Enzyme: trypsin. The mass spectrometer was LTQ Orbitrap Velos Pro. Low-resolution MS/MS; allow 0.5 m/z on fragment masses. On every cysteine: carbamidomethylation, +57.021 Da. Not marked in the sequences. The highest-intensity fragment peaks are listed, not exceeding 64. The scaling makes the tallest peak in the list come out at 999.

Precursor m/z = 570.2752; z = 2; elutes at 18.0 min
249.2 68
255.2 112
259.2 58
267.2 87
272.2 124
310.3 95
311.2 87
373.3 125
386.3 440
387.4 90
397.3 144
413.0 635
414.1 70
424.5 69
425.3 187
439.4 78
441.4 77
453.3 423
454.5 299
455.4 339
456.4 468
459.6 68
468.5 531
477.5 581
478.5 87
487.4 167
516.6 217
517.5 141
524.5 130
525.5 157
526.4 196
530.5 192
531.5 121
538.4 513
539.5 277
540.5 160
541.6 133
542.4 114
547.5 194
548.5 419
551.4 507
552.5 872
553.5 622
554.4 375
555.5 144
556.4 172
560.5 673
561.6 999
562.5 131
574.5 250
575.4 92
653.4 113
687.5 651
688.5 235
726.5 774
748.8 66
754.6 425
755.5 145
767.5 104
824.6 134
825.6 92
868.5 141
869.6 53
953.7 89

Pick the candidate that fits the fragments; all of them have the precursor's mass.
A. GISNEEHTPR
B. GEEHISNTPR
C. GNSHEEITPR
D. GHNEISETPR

Which one? B, GEEHISNTPR.

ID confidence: secure
Fragment matches:
255.2  y2-17
272.2  y2
373.3  y3
413.0  y7(2+)
425.3  a4
453.3  b4
477.5  y8(2+)
487.4  y4
556.4  y5-18
561.6  p-18(2+)
574.5  y5
575.4  y5 13C
653.4  b6
687.5  y6
688.5  y6 13C
767.5  b7
824.6  y7
825.6  y7 13C
868.5  b8
869.6  b8 13C
953.7  y8